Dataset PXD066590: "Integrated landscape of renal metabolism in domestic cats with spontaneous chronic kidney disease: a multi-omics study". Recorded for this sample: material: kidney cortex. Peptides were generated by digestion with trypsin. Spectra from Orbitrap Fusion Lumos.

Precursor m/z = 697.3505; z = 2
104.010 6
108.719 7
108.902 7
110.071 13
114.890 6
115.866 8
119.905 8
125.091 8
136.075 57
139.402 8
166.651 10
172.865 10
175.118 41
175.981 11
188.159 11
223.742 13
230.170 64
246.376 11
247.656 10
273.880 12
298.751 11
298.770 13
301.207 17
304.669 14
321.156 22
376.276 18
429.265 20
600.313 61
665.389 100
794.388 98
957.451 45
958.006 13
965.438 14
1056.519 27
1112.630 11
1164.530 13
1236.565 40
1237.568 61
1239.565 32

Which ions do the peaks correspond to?
immonium Y 136.075
y1 175.118
whole tag 230.170
b1 301.207
y2-17 321.156
b2 429.265
y4 600.313
b5 794.388
b6 957.451
y7 965.438
b7 1056.519

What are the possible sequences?
  [TMT6plex]-AQSYDYVYR: very strong, 99%

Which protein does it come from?
Acetoacetyl-CoA synthetase (AACS, A0ABI8A6Q5), residues 416 to 424.

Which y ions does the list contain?
y1, y4 and y7.